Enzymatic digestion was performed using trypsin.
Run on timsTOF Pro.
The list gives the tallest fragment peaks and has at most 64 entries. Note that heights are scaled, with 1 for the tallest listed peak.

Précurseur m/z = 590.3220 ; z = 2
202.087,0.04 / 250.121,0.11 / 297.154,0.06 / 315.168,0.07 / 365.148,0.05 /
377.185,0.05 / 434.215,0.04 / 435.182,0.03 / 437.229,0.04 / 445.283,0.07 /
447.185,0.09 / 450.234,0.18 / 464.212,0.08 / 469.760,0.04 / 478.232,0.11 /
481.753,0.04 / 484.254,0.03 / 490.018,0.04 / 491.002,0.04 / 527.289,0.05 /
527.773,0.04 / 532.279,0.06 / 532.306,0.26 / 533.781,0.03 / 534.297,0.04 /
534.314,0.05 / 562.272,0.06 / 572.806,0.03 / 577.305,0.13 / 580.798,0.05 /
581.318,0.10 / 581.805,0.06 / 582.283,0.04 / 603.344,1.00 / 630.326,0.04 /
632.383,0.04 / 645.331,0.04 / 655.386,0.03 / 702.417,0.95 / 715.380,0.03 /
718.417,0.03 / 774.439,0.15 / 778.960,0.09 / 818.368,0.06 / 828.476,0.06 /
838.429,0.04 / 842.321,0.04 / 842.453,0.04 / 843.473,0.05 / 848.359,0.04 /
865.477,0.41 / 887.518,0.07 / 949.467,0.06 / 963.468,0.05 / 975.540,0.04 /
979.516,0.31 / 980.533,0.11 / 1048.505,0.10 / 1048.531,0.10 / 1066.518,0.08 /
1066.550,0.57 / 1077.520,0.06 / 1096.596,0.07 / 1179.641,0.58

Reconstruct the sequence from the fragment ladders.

The precursor at m/z 590.3220, charge 2+, has a neutral mass of 1178.629 Da.

For the y series, read from the C-terminus and start from water plus a proton (19.018):
y 445.283: +426.265 = a stretch that the mass alone does not identify
y 532.306: +87.023 = S
y 603.344: +71.038 = A
y 702.417: +99.073 = V
y 865.477: +163.060 = Y
y 979.516: +114.039 = N
y 1066.550: +87.034 = S
Last y ion to whole peptide (MH+): 113.09 = L/I

b ladder, read from the N-terminal end, beginning with a proton (1.007):
b 315.168: +314.161 = a gap that fits K + W (order open)
b 478.232: +163.064 = Y
b 577.305: +99.073 = V

Combined: LSNYVAS<426.265>. These steps give only the mass of each gap. Read L as L or I.

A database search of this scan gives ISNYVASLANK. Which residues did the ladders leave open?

LANK accounts for the 426.265 gap (calc. 426.259).
Peptide mass: 1178.630 Da (calculated).

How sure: almost certain, 99%
Peak assignments:
m/z 297.154: b3-H2O+
m/z 315.168: b3+
m/z 365.148: internal-SNY
m/z 377.185: internal-NYV
m/z 445.283: y4+
m/z 450.234: a4+
m/z 464.212: internal-SNYV
m/z 478.232: b4+
m/z 481.753: y9-NH3++
m/z 532.306: y5+
m/z 533.781: y10++
m/z 577.305: b5+
m/z 581.318: parent-H2O++
m/z 581.805: parent-NH3++
m/z 603.344: y6+
m/z 630.326: b6-H2O+
m/z 702.417: y7+
m/z 865.477: y8+
m/z 979.516: y9+
m/z 1048.531: y10-H2O+
m/z 1066.550: y10+
m/z 1179.641: parent+